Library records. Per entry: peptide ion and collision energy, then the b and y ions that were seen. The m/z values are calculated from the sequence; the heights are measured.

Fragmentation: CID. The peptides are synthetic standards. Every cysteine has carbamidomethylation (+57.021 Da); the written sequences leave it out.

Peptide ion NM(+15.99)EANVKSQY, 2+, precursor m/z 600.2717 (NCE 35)
(182.081, 7) "y1";(262.086, 31) "b2";(310.140, 9) "y2";(312.671, 1) "y5²⁺";(391.128, 18) "b3";(397.172, 18) "y3";(402.189, 2) "b7²⁺";(405.211, 1) "y7²⁺";
(445.705, 15) "b8²⁺";(462.165, 27) "b4";(469.733, 4) "y8²⁺";(509.735, 73) "b9²⁺";(525.267, 100) "y4";(543.250, 16) "y9²⁺";(576.208, 22) "b5";(624.335, 24) "y5";
(675.277, 92) "b6";(738.378, 39) "y6";(803.372, 19) "b7";(809.415, 34) "y7";(890.404, 22) "b8";(938.458, 61) "y8";(1018.462, 13) "b9"

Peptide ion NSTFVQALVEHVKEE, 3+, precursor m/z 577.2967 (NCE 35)
(202.082, 6) "b2";(203.103, 1) "y3²⁺";(277.103, 1) "y2";(303.130, 2) "b3";(321.166, 2) "y5²⁺";(385.688, 1) "y6²⁺";(405.198, 3) "y3";(435.222, 6) "y7²⁺";
(450.198, 1) "b4";(491.764, 5) "y8²⁺";(504.266, 58) "y4";(527.282, 10) "y9²⁺";(549.267, 2) "b5";(591.312, 9) "y10²⁺";(613.812, 1) "b11²⁺";(640.846, 49) "y11²⁺";
(641.325, 49) "y5";(663.346, 1) "b12²⁺";(677.325, 1) "b6";(714.380, 47) "y12²⁺";(727.394, 1) "b13²⁺";(748.362, 1) "b7";(764.904, 100) "y13²⁺";(770.368, 3) "y6";
(791.915, 1) "b14²⁺";(808.420, 5) "y14²⁺";(861.446, 1) "b8";(869.436, 1) "y7";(960.515, 1) "b9";(982.520, 1) "y8";(1053.557, 1) "y9";(1089.557, 1) "b10";
(1181.616, 1) "y10";(1325.685, 1) "b12"

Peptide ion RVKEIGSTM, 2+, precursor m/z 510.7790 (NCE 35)
(150.058, 5) "y1";(251.106, 54) "y2";(256.177, 31) "b2";(257.161, 7) "b4²⁺";(338.138, 6) "y3";(342.214, 14) "b6²⁺";(383.194, 11) "y7²⁺";(384.272, 56) "b3";
(385.730, 19) "b7²⁺";(395.159, 19) "y4";(432.728, 8) "y8²⁺";(436.253, 58) "b8²⁺";(513.314, 4) "b4";(626.398, 100) "b5";(637.286, 7) "y6";(683.420, 61) "b6";
(765.381, 53) "y7";(770.452, 50) "b7";(864.450, 6) "y8";(871.500, 11) "b8"

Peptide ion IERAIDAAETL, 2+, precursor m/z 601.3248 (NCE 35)
(233.150, 25) "y2";(243.134, 1) "b2";(349.695, 1) "b6²⁺";(362.192, 7) "y3";(385.214, 1) "b7²⁺";(399.235, 3) "b3";(420.732, 3) "b8²⁺";(433.229, 3) "y4";
(470.272, 9) "b4";(480.261, 1) "y9²⁺";(485.254, 14) "b9²⁺";(504.266, 6) "y5";(535.777, 100) "b10²⁺";(544.783, 1) "y10²⁺";(583.356, 33) "b5";(619.293, 6) "y6";
(698.383, 15) "b6";(732.377, 1) "y7";(769.420, 18) "b7";(803.415, 2) "y8";(840.457, 35) "b8";(959.516, 3) "y9";(969.500, 71) "b9";(1070.548, 6) "b10";
(1088.558, 1) "y10"

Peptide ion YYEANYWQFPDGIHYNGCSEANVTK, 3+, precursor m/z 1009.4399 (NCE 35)
(327.134, 3) "b2";(347.229, 1) "y3";(374.695, 1) "y7²⁺";(454.711, 1) "y8²⁺";(456.177, 4) "b3";(461.272, 1) "y4";(483.221, 1) "y9²⁺";(527.214, 4) "b4";
(532.309, 6) "y5";(540.243, 1) "y10²⁺";(641.257, 3) "b5";(661.352, 11) "y6";(690.304, 10) "y12²⁺";(746.846, 4) "y13²⁺";(748.384, 2) "y7";(775.357, 16) "y14²⁺";
(804.320, 14) "b6";(832.870, 6) "y15²⁺";(881.397, 98) "y16²⁺";(954.931, 79) "y17²⁺";(965.436, 13) "y9";(974.420, 7) "b15²⁺";(990.399, 23) "b7";(1018.960, 1) "y18²⁺";
(1079.479, 3) "y10";(1112.000, 100) "y19²⁺";(1118.458, 7) "b8";(1139.968, 2) "b18²⁺";(1183.484, 2) "b19²⁺";(1193.531, 40) "y20²⁺";(1242.542, 13) "y11";(1250.553, 35) "y21²⁺";
(1265.526, 16) "b9";(1283.524, 21) "b21²⁺";(1286.072, 25) "y22²⁺";(1340.545, 11) "b22²⁺";(1350.593, 34) "y23²⁺";(1379.601, 5) "y12";(1390.080, 2) "b23²⁺";(1432.125, 1) "y24²⁺";
(1440.603, 10) "b24²⁺";(1477.606, 3) "b11";(1534.627, 1) "b12";(1549.706, 2) "y14";(1664.733, 1) "y15";(1761.786, 1) "y16";(1784.770, 1) "b14";(1908.854, 1) "y17";
(1947.834, 1) "b15"

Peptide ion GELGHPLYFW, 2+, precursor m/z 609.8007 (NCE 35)
(187.071, 1) "b2";(205.097, 30) "y1";(300.155, 2) "b3";(352.166, 60) "y2";(357.177, 1) "b4";(434.222, 1) "b8²⁺";(460.227, 1) "y7²⁺";(494.236, 25) "b5";
(507.756, 20) "b9²⁺";(515.229, 9) "y3";(516.769, 19) "y8²⁺";(591.289, 3) "b6";(628.313, 1) "y4";(704.373, 19) "b7";(725.366, 14) "y5";(862.425, 1) "y6";
(867.436, 77) "b8";(919.446, 10) "y7";(1014.504, 100) "b9";(1032.530, 6) "y8"

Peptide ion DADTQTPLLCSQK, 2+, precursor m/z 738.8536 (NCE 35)
(275.171, 1) "y2";(302.098, 3) "b3";(362.203, 9) "y3";(403.146, 12) "b4";(423.231, 1) "y7²⁺";(473.755, 1) "y8²⁺";(522.234, 29) "y4";(531.205, 14) "b5";
(537.784, 2) "y9²⁺";(588.308, 11) "y10²⁺";(632.252, 43) "b6";(635.318, 14) "y5";(645.822, 10) "y11²⁺";(681.340, 1) "y12²⁺";(748.402, 1) "y6";(842.389, 6) "b8";
(845.455, 100) "y7";(946.503, 65) "y8";(955.473, 18) "b9";(1074.561, 15) "y9";(1115.504, 11) "b10";(1175.609, 4) "y10";(1202.536, 2) "b11";(1290.636, 1) "y11";
(1330.594, 4) "b12"

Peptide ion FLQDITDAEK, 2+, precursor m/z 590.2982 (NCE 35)
(261.160, 26) "b2";(276.155, 2) "y2";(338.679, 1) "y6²⁺";(347.193, 6) "y3";(389.218, 16) "b3";(460.222, 48) "y8²⁺";(462.219, 16) "y4";(504.245, 9) "b4";
(516.764, 9) "y9²⁺";(563.267, 58) "y5";(617.329, 11) "b5";(676.351, 13) "y6";(718.377, 6) "b6";(791.378, 66) "y7";(833.404, 4) "b7";(904.441, 2) "b8";
(919.437, 100) "y8";(1032.521, 4) "y9";(1033.484, 7) "b9"

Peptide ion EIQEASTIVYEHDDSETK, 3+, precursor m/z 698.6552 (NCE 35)
(243.134, 2) "b2";(248.160, 1) "y2";(290.135, 1) "y5²⁺";(347.648, 1) "y6²⁺";(371.193, 2) "b3";(377.203, 1) "y3";(416.178, 3) "y7²⁺";(464.235, 2) "y4";
(480.699, 2) "y8²⁺";(500.235, 2) "b4";(562.231, 21) "y9²⁺";(571.272, 2) "b5";(579.262, 1) "y5";(611.765, 45) "y10²⁺";(668.307, 24) "y11²⁺";(718.831, 25) "y12²⁺";
(758.352, 1) "b13²⁺";(759.352, 1) "b7";(762.347, 100) "y13²⁺";(797.865, 89) "y14²⁺";(815.865, 1) "b14²⁺";(831.348, 2) "y7";(859.381, 1) "b15²⁺";(872.436, 4) "b8";
(926.416, 53) "y16²⁺";(960.391, 1) "y8";(971.504, 1) "b9";(982.958, 1) "y17²⁺";(1123.454, 1) "y9";(1134.568, 2) "b10";(1222.522, 2) "y10";(1335.606, 1) "y11"

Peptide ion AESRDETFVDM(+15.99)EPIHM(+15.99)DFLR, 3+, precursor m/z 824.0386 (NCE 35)
(280.127, 2) "b5²⁺";(288.119, 5) "b3";(288.203, 5) "y2";(349.171, 2) "y5²⁺";(395.172, 3) "b7²⁺";(417.700, 22) "y6²⁺";(435.271, 52) "y3";(444.220, 7) "b4";
(474.242, 4) "y7²⁺";(518.241, 4) "b9²⁺";(522.768, 69) "y8²⁺";(550.298, 24) "y4";(559.247, 17) "b5";(575.754, 16) "b10²⁺";(587.290, 5) "y9²⁺";(649.272, 10) "b11²⁺";
(660.807, 84) "y10²⁺";(688.290, 19) "b6";(697.334, 34) "y5";(713.793, 10) "b12²⁺";(718.321, 12) "y11²⁺";(762.320, 7) "b13²⁺";(767.855, 14) "y12²⁺";(789.337, 22) "b7";
(834.393, 31) "y6";(841.389, 9) "y13²⁺";(887.391, 35) "b15²⁺";(891.913, 12) "y14²⁺";(936.406, 32) "b8";(947.477, 10) "y7";(956.434, 6) "y15²⁺";(960.909, 12) "b16²⁺";
(1013.948, 10) "y16²⁺";(1018.422, 64) "b17²⁺";(1035.474, 49) "b9";(1044.530, 87) "y8";(1091.956, 12) "b18²⁺";(1091.998, 12) "y17²⁺";(1148.498, 34) "b19²⁺";(1150.501, 100) "b10";
(1173.572, 7) "y9";(1200.036, 2) "y19²⁺";(1297.536, 6) "b11";(1320.608, 3) "y10";(1426.579, 36) "b12";(1435.634, 6) "y11";(1523.632, 1) "b13";(1534.703, 1) "y12";
(1636.716, 10) "b14";(1681.771, 1) "y13";(1773.775, 1) "b15"

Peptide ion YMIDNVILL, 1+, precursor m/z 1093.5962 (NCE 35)
(408.195, 2) "b3";(457.338, 1) "y4";(523.222, 5) "b4";(637.265, 6) "b5";(686.408, 3) "y6";(736.333, 40) "b6";(799.492, 5) "y7";(849.417, 64) "b7";
(962.502, 100) "b8"

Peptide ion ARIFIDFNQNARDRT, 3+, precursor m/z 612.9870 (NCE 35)
(196.100, 1) "y3²⁺";(228.146, 2) "b2";(244.653, 1) "b4²⁺";(274.151, 1) "y4²⁺";(276.167, 8) "y2";(301.195, 1) "b5²⁺";(309.670, 1) "y5²⁺";(341.230, 1) "b3";
(366.691, 2) "y6²⁺";(391.194, 2) "y3";(430.720, 2) "y7²⁺";(432.242, 1) "b7²⁺";(487.742, 2) "y8²⁺";(488.298, 3) "b4";(489.264, 3) "b8²⁺";(553.293, 15) "b9²⁺";
(561.276, 100) "y9²⁺";(601.382, 25) "b5";(610.315, 1) "b10²⁺";(618.332, 1) "y5";(675.331, 5) "y11²⁺";(716.409, 50) "b6";(723.884, 2) "b12²⁺";(732.375, 3) "y6";
(748.866, 15) "y12²⁺";(781.397, 35) "b13²⁺";(805.408, 24) "y13²⁺";(859.448, 10) "b14²⁺";(860.433, 18) "y7";(863.477, 4) "b7";(883.458, 1) "y14²⁺";(974.476, 1) "y8";
(977.520, 2) "b8";(1105.579, 1) "b9";(1121.545, 1) "y9";(1219.622, 1) "b10";(1236.572, 1) "y10";(1290.659, 1) "b11"